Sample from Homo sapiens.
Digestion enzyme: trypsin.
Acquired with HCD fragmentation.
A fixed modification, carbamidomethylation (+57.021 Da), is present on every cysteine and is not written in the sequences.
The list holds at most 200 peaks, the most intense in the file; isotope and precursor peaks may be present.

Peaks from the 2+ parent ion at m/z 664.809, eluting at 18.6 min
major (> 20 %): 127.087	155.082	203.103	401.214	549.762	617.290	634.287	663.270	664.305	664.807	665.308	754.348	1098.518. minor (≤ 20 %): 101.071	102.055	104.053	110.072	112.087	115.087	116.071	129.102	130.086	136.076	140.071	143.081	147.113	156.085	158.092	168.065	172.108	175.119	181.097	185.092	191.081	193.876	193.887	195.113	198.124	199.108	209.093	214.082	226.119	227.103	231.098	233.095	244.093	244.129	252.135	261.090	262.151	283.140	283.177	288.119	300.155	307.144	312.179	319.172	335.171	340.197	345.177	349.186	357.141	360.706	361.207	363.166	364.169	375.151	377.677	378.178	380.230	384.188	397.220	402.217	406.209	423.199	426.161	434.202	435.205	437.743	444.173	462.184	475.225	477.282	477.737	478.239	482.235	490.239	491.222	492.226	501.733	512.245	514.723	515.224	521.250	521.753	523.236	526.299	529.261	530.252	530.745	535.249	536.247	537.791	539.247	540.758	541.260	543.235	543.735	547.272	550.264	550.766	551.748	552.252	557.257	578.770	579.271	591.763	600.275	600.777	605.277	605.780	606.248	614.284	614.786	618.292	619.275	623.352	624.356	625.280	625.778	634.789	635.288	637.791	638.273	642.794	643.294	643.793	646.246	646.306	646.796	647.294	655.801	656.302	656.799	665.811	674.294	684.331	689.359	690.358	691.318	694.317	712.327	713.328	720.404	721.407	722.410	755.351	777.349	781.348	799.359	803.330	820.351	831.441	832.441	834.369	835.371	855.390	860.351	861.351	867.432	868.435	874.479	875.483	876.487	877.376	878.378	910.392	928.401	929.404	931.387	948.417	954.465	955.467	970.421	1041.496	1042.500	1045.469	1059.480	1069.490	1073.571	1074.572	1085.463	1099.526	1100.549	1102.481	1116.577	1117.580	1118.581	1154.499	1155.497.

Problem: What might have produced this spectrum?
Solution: TEGSSLHSEPER
Estimated confidence: secure, 99%
Lower-ranked matches: -

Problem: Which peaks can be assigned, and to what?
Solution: 102.055: E immonium | 110.072: H immonium | 112.087: R-NH3 immonium | 158.092: y1-NH3 | 175.119: y1 | 199.108: int EP-CO | 203.103: a2 | 209.093: int EP-H2O | 227.103: int EP | 231.098: b2 | 288.119: b3 | 345.177: int GSSL | 357.141: b4-H2O | 375.151: b4 | 377.677: y6++ | 378.178: y6++ M+1 | 384.188: y3-NH3 | 401.214: y3 | 402.217: y3 M+1 | 444.173: b5-H2O | 462.184: b5 | 477.737: y8++ | 478.239: y8++ M+1 | 512.245: y4-H2O | 521.250: y9++ | 521.753: y9++ M+1 | 530.252: y4 | 540.758: y10-H2O++ | 541.260: y10-H2O++ M+1 | 549.762: y10++ | 550.264: y10++ M+1 | 550.766: y10++ M+2 | 557.257: b6-H2O | 605.277: y11-H2O++ | 605.780: y11-H2O++ M+1 | 614.284: y11++ | 614.786: y11++ M+1 | 617.290: y5 | 618.292: y5 M+1 | 655.801: precursor-H2O++ | 656.302: precursor-H2O++ M+1 | 656.799: precursor-H2O++ M+2 | 664.807: precursor++ | 665.308: precursor++ M+1 | 665.811: precursor++ M+2 | 684.331: a7 | 694.317: b7-H2O | 712.327: b7 | 713.328: b7 M+1 | 754.348: y6 | 755.351: y6 M+1 | 781.348: b8-H2O | 799.359: b8 | 867.432: y7 | 868.435: y7 M+1 | 910.392: b9-H2O | 928.401: b9 | 929.404: b9 M+1 | 954.465: y8 | 955.467: y8 M+1 | 1041.496: y9 | 1042.500: y9 M+1 | 1098.518: y10 | 1099.526: y10 M+1 | 1154.499: b11 | 1155.497: b11 M+1

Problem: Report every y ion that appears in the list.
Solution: y1, y3, y4, y5, y6, y7, y8, y9, y10 and y11.

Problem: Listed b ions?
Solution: b2, b3, b4, b5, b7, b8, b9 and b11.